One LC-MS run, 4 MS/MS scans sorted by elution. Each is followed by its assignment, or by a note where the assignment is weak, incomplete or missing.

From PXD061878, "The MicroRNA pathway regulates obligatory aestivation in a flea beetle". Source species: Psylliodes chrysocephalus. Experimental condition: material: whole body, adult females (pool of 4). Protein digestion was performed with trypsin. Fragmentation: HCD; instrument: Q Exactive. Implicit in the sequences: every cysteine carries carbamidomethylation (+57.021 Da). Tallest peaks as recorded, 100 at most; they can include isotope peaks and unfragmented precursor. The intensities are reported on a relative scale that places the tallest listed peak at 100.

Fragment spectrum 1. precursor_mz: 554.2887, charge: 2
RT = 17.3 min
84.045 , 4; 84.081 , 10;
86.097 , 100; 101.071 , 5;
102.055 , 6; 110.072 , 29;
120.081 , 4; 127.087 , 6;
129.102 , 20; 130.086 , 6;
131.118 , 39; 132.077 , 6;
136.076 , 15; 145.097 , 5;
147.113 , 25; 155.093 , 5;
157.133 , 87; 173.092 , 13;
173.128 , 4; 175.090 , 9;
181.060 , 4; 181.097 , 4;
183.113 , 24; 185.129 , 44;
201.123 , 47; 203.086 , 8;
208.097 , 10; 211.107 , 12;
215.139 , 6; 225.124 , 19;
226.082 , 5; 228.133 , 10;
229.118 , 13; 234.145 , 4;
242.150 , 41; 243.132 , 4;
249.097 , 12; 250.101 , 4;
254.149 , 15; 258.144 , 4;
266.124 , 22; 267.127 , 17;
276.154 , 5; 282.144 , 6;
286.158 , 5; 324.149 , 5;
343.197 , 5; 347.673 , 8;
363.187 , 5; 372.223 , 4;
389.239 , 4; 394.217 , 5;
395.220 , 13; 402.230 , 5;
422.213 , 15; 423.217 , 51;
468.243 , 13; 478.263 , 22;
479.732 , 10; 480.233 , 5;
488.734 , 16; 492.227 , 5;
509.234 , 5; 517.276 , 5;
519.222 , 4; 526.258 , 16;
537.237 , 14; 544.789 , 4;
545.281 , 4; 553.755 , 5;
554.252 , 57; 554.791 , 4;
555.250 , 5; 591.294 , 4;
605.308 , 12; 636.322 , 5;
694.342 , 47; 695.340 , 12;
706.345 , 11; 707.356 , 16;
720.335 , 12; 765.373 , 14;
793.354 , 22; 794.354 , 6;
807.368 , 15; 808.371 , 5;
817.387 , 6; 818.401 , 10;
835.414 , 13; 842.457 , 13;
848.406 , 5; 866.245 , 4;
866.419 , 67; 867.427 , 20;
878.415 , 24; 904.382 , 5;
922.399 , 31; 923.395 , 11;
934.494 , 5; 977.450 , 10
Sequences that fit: {"LQTAPEGTYK": 0.75}
Ions assigned: 86.10 Imm-L/I; 866.42 y8; 694.34 y6; 242.15 b2; 147.11 y1; 129.10 y1-H2O; 867.43 y8+i; 225.12 b2-NH3; 488.73 y9-H2O²⁺; 136.08 Imm-Y; 765.37 y7; 468.24 y4; 695.34 y6+i; 977.45 y9-NH3; 84.08 Imm-K-NH3; 347.67 y6²⁺; 130.09 y1-NH3; 102.06 Imm-E; 101.07 Imm-Q; 343.20 b3; 848.41 y8-H2O; 84.05 Imm-E-H2O; 545.28 p-H2O²⁺

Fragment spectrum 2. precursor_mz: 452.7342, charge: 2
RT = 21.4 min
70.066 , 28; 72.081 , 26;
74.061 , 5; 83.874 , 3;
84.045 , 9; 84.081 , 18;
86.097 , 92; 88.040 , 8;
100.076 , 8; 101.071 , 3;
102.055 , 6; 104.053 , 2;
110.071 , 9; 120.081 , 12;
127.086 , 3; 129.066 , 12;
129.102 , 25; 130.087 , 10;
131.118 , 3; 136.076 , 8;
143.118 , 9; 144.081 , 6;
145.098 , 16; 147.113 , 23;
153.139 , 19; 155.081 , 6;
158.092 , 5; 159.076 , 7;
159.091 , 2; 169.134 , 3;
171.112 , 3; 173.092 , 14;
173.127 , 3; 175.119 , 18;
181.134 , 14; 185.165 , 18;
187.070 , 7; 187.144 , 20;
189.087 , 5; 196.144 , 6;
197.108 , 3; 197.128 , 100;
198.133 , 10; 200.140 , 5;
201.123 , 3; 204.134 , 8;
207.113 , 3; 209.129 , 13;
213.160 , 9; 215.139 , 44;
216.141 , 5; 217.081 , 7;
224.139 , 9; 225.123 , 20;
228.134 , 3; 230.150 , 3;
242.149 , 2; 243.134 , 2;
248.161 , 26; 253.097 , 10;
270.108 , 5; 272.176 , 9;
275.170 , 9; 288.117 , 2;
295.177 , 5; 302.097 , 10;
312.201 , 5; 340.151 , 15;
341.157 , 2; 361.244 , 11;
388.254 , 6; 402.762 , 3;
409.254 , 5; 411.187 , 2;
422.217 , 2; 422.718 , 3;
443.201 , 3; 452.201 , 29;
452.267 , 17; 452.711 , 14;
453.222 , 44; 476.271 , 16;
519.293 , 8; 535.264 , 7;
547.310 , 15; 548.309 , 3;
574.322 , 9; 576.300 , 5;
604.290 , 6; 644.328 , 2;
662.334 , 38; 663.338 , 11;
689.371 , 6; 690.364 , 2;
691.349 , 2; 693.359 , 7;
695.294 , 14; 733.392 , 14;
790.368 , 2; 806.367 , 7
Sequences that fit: {"EIDADLTK": 0.95}
Explained intensity: 37%
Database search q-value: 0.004
Protein match: Carboxylic ester hydrolase (PSYICH_LOCUS13449, A0A9P0GKW7)
Organism: Psylliodes chrysocephalus
Order taken from the database: E1-I2
Ions assigned: 86.10 Imm-L/I; 215.14 a2; 662.33 y6; 248.16 y2; 129.10 y1-H2O; 147.11 y1; 225.12 b2-H2O; 84.08 Imm-K-NH3; 476.27 y4; 547.31 y5; 340.15 b3-H2O; 663.34 y6+i; 361.24 y3; 302.10 int DAD; 130.09 y1-NH3; 84.05 Imm-E-H2O; 88.04 Imm-D; 102.06 a1; 74.06 Imm-T; 216.14 a2+i; 230.15 y2-H2O; 548.31 y5+i; 341.16 b3-H2O+i; 644.33 y6-H2O; 243.13 b2; 411.19 b4-H2O
Probably mixed in: ATDVMLAGK, charge 2, m/z 453.24; its peaks: 173.09 b2; 204.13 y2; 275.17 y3; 288.12 b3; 388.25 y4; 519.29 y5; 733.39 y7

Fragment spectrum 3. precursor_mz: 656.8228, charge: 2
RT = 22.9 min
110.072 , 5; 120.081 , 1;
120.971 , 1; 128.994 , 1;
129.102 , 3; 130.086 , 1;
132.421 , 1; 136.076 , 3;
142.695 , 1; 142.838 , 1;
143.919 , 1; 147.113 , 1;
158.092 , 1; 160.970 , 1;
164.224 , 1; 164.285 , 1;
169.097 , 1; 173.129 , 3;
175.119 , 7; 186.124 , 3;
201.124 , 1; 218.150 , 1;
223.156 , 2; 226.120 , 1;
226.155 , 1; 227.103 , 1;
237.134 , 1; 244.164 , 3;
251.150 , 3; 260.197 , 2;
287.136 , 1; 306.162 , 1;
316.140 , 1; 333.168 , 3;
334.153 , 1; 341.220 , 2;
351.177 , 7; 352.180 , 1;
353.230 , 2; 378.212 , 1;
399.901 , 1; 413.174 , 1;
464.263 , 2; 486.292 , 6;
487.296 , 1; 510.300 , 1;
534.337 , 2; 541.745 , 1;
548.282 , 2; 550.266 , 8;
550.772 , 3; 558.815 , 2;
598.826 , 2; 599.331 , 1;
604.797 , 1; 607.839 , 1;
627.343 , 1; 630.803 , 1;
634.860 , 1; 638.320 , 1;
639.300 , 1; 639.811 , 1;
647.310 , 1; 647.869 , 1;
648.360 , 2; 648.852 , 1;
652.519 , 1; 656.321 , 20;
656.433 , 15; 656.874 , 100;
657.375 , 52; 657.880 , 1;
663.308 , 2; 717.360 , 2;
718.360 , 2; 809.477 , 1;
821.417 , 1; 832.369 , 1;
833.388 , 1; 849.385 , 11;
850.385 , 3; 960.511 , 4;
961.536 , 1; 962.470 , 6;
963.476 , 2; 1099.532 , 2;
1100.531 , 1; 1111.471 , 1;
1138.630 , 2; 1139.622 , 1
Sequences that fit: {"NVHIWDANSTR": 0.95}
Explained intensity: 23%
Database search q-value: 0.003
Protein match: Thymidylate synthase (PSYICH_LOCUS6536, A0A9P0GDT3)
Organism: Psylliodes chrysocephalus
Order taken from the database: N1-V2, A7-T10
Ions assigned: 849.39 y7; 550.27 y9²⁺; 351.18 b3; 175.12 y1; 962.47 y8; 110.07 Imm-H; 251.15 int HI; 850.39 y7+i; 333.17 b3-H2O; 550.77 y9²⁺+i; 186.12 a2; 1099.53 y9; 548.28 y5; 663.31 y6; 963.48 y8+i; 464.26 b4; 223.16 int HI-CO; 237.13 int VH; 1100.53 y9+i; 334.15 b3-NH3; 158.09 y1-NH3; 352.18 b3+i; 832.37 y7-NH3

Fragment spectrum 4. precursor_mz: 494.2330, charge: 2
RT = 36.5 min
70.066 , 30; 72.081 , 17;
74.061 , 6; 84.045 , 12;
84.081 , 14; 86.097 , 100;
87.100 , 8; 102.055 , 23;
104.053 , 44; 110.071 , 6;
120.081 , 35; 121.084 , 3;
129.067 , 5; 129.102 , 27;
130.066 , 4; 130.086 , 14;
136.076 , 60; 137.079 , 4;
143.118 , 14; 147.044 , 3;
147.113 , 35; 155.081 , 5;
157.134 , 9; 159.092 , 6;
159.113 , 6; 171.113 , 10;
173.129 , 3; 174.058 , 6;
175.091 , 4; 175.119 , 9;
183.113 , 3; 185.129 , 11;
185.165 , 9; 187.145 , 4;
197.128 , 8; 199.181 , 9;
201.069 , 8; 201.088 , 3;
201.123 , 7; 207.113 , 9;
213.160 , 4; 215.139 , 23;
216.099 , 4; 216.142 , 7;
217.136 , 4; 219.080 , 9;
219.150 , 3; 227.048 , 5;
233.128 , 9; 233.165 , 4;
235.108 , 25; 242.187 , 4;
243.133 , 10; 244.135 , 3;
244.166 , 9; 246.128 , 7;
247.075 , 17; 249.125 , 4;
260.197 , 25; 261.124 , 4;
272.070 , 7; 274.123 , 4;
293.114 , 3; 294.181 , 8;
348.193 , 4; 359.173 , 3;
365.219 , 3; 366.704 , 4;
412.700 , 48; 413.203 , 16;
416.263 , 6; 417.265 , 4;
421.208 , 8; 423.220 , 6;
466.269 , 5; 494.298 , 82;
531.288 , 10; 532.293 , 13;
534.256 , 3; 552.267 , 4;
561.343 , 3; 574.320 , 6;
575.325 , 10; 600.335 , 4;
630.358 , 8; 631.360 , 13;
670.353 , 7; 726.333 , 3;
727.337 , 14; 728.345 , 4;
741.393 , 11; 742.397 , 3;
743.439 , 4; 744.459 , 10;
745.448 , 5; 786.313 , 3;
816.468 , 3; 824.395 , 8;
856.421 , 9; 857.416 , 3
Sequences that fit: {"YPGFNFDK": 0.50}
Ions assigned: 136.08 Imm-Y; 412.70 y7²⁺; 147.11 y1; 120.08 Imm-F; 70.07 Imm-P; 129.10 y1-H2O; 413.20 y7²⁺+i; 130.09 y1-NH3; 727.34 y6; 84.08 Imm-K-NH3; 233.13 a2; 824.40 y7; 137.08 Imm-Y+i; 728.35 y6+i; 261.12 b2; 121.08 Imm-F+i
Probably mixed in: EIIVDLQR, charge 2, m/z 493.29; its peaks: 175.12 y1; 243.13 b2; 416.26 y3; 531.29 y4; 630.36 y5; 743.44 y6